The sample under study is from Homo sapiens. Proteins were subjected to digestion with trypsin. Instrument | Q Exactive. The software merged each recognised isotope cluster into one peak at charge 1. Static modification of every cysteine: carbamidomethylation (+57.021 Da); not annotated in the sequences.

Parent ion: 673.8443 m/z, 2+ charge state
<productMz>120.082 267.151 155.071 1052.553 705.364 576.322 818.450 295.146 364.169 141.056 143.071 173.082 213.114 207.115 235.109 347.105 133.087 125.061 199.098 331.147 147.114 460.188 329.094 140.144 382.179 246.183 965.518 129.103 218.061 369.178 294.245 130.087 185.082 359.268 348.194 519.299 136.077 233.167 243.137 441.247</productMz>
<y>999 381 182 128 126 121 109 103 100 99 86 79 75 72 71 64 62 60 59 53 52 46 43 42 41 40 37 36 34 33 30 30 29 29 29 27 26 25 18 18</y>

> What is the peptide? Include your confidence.
  FFSFIEGCLVK	0.99

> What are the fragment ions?
147.114 is y1; 246.183 is y2; 359.268 is y3; 519.299 is y4; 576.322 is y5; 705.364 is y6; 818.450 is y7; 965.518 is y8; 1052.553 is y9; 295.146 is b2; 382.179 is b3; 129.103 is y1-H2O; 130.087 is y1-NH3; 364.169 is b3-H2O; 267.151 is a2; 207.115 is internal-FS-CO; 218.061 is internal-GC; 235.109 is internal-FS; 243.137 is internal-IE; 329.094 is internal-EGC-H2O; 331.147 is internal-GCL; 347.105 is internal-EGC; 348.194 is internal-SFI; 460.188 is internal-IEGC; 120.082 is imm F

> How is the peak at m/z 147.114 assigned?
The peak at m/z 147.114 comes from y1, that is, the last residue (K), charge 1+.

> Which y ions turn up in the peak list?
y1, y2, y3, y4, y5, y6, y7, y8 and y9.

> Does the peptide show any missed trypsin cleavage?
No missed sites.

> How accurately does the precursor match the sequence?
Calculated m/z 673.8443 implies an error of 0.0 ppm.